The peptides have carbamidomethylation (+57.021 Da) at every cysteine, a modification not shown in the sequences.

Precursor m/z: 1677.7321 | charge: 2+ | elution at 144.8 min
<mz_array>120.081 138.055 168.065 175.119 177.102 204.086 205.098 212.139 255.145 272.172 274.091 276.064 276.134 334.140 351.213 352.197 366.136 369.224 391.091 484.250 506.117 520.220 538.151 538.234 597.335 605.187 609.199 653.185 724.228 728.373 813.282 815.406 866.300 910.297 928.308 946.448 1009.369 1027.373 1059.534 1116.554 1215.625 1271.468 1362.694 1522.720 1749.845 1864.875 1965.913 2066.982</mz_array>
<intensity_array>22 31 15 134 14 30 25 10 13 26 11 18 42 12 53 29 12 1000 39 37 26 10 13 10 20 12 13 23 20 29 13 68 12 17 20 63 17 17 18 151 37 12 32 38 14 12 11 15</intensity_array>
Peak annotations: [(175.119, "y1 +R"), (272.172, "y2 +P"), (369.224, "y3 +P"), (484.250, "y4 +D"), (597.335, "y5 +I"), (728.373, "y6 +M"), (815.406, "y7 +S"), (946.448, "y8 +M"), (1059.534, "y9 +L"), (1116.554, "y10 +G"), (1215.625, "y11 +V"), (1362.694, "y12 +F"), (1522.720, "y13 +C"), (1749.845, "y15 +NL"), (1864.875, "y16 +D"), (1965.913, "y17 +T"), (2066.982, "y18 +T"), (205.098, "b2 +GF"), (276.134, "b3 +A"), (538.234, "b5 +FD"), (813.282, "b7 +CD"), (928.308, "b8 +D"), (1027.373, "b9 +V"), (255.145, "y2-NH3"), (351.213, "y3-H2O"), (352.197, "y3-NH3"), (520.220, "b5-H2O"), (910.297, "b8-H2O"), (1009.369, "b9-H2O"), (1271.468, "b11-NH3"), (177.102, "a2"), (276.064, "DC internal"), (334.140, "AFD internal"), (391.091, "DCD internal"), (506.117, "DCDD internal"), (120.081, "imm(F)")]
Top hit: GFAFDCDDVNFTTDNLCFVGLMSMIDPPR [almost certain]
Mass error: -0.1 ppm
Bond coverage: 23 of 28
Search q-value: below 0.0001
Protein: Sodium/potassium-transporting ATPase subunit alpha-3 (Atp1a3, Q6PIC6)
Protein positions: 558-586
Species: Mus musculus
Observed mass: 3353.450 Da

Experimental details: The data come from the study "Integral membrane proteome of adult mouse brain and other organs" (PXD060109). The material is from Mus musculus. The proteins underwent trypsin digestion.